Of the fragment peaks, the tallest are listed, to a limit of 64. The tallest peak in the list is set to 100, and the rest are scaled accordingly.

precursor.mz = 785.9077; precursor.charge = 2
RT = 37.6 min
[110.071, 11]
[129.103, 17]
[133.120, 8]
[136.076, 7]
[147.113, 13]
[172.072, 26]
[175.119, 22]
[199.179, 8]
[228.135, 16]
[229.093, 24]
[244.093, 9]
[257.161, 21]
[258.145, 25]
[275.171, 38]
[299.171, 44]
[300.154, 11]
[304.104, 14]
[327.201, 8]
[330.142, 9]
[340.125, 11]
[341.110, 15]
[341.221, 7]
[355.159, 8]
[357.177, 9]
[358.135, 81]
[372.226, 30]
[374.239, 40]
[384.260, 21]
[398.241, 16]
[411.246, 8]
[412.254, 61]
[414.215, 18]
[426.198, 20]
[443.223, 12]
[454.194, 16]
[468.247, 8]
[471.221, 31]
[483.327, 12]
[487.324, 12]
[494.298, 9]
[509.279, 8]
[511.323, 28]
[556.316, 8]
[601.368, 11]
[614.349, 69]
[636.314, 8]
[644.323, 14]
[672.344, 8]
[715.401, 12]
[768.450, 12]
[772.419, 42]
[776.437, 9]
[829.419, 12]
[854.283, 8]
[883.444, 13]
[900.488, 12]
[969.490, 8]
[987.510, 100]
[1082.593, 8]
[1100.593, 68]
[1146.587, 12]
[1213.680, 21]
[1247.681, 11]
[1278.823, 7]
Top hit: NGGEIISQGTPEQLK, 80%; else NGGEIISQGTPELQK, 15%
The order of two neighbouring residues is in doubt.
Observed mass: 1569.801 Da
Assignments (first sequence): y1 at 147.113, y5 at 614.349, y6 at 715.401, y7 at 772.419, y8 at 900.488, y9 at 987.510, y10 at 1100.593, y11 at 1213.680, b2 at 172.072, b3 at 229.093, b4 at 358.135, b5 at 471.221, y1-H2O at 129.103, y8-NH3 at 883.444, y10-H2O at 1082.593, b4-H2O at 340.125, b4-NH3 at 341.110, b5-NH3 at 454.194, a4 at 330.142, a5 at 443.223, internal-GGE at 244.093, internal-GEI at 300.154, internal-PEQ at 355.159, internal-GGEI at 357.177, internal-PEQL at 468.247

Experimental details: The sample is from Maribacter sp. MAR_2009_72. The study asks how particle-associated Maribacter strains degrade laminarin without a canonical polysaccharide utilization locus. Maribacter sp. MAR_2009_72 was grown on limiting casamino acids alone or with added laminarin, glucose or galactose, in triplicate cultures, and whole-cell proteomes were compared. Experimental condition: strain: MAR_2009_72 (DSM 29384); material: cells; medium: HaHa_100V with 0.3 g/L casamino acids; treatment: galactose; dose: 2 g/L; time: harvest at OD600 0.25. The peptides come from proteins digested with trypsin. Peptides were fragmented with HCD and the spectra were recorded on Q Exactive HF.